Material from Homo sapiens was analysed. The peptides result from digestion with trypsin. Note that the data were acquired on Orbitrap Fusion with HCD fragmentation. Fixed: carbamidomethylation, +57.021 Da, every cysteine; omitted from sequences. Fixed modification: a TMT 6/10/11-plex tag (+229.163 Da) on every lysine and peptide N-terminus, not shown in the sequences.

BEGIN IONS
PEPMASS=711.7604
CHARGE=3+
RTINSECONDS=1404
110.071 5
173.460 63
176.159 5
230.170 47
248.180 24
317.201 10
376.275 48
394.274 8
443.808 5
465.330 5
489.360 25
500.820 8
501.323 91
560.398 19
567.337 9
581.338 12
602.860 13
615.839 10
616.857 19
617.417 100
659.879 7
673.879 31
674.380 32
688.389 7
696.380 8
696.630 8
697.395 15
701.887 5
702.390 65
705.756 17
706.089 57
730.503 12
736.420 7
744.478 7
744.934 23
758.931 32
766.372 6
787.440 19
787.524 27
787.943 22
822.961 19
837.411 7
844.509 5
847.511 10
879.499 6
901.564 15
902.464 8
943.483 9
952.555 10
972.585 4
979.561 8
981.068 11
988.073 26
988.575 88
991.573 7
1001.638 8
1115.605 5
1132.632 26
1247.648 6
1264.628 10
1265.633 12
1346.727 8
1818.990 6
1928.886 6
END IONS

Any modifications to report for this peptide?
None to report.

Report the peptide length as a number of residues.
14 residues in total.

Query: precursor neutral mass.
2132.259 Da, the result of (m/z minus 1.00728) times 3.

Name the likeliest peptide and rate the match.
SLKVDCANGIGALK (very high, 99%)

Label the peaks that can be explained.
230.170  intact tag
317.201  b1+
376.275  y1+
394.274  b3++
443.808  b4++
489.360  y2+
501.323  b5++
560.398  y3+
581.338  b6++
616.857  b7++
617.417  y4+
673.879  b8++
674.380  b8++ isotope
702.390  b9++
705.756  precursor-H2O+++
706.089  precursor-NH3+++
730.503  y5+
758.931  b10++
787.440  b11++
787.524  y6+
787.943  b11++ isotope
822.961  b12++
879.499  b13++
901.564  y7+
1001.638  b5+
1115.605  y9-NH3+
1132.632  y9+
1247.648  y10+

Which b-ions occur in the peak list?
b1, b3, b4, b5, b6, b7, b8, b9, b10, b11, b12 and b13.

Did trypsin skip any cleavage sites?
Uncut after K3; total 1.

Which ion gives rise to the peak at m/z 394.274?
What appears at m/z 394.274 is b3++, namely the first 3 residues (SLK), charge 2+.

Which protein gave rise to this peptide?
Phosphoacetylglucosamine mutase (PGM3, O95394), residues 207 to 220.